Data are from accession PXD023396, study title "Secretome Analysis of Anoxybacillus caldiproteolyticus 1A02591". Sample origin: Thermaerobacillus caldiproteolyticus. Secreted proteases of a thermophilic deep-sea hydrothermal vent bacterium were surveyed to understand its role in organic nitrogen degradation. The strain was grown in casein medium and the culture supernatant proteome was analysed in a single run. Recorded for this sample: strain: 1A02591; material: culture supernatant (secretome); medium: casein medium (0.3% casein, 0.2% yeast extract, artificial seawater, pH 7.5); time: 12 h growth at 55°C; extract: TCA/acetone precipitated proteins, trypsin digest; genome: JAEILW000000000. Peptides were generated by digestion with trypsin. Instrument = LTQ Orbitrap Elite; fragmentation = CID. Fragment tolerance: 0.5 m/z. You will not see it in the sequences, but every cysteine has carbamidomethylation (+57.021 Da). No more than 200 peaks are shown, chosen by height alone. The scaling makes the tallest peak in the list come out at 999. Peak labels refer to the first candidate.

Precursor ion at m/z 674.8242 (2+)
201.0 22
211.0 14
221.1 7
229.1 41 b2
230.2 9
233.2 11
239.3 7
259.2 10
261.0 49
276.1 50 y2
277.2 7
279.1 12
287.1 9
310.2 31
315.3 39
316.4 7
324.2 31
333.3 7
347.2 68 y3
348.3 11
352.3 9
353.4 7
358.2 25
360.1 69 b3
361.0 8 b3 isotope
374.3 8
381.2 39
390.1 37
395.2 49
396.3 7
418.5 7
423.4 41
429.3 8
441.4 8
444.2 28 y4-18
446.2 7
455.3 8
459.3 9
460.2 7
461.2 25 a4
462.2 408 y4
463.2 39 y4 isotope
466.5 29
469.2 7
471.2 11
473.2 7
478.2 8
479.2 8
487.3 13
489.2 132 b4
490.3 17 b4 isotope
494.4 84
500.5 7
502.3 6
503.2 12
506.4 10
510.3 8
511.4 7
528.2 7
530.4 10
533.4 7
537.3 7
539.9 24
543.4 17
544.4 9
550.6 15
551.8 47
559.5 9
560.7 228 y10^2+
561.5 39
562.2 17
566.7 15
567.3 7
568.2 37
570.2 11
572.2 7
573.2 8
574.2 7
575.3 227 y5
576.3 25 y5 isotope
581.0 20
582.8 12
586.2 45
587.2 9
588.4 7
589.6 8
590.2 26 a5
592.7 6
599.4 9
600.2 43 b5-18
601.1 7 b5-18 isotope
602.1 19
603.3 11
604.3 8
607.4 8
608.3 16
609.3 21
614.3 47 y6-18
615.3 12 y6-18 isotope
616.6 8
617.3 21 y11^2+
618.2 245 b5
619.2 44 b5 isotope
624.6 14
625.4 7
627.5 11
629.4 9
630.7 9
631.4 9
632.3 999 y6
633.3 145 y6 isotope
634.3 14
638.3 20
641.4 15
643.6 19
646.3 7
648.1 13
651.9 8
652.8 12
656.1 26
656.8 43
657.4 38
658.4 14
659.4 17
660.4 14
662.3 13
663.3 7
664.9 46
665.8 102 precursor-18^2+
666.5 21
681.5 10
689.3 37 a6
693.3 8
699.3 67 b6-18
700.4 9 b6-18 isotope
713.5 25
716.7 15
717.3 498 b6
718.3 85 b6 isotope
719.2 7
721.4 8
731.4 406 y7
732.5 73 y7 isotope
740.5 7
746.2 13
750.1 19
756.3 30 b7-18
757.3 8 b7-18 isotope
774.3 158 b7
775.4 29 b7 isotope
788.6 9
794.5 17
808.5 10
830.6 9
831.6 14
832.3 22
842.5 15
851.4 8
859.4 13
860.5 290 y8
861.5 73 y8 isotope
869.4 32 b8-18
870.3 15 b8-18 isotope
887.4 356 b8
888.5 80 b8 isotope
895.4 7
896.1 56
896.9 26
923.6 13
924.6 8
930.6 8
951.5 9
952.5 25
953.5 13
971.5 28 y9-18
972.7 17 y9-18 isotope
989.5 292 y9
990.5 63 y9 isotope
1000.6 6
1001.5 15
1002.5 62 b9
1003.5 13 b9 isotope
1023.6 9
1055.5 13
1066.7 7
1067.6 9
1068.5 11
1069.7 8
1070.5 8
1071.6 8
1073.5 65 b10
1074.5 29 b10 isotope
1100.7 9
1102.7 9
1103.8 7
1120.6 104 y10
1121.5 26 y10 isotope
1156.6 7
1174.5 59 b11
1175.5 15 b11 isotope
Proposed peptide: DLMEEVGLDATR
Estimated confidence: 99%
Runners-up: none found
Elemental formula: C55H93N15O22S
Calculated monoisotopic mass: 1347.6340 Da
Mass error: -0.1 ppm
Explained intensity: 73%
Bond coverage: 11 of 11
Taxon: Thermaerobacillus caldiproteolyticus
Observed mass: 1347.634 Da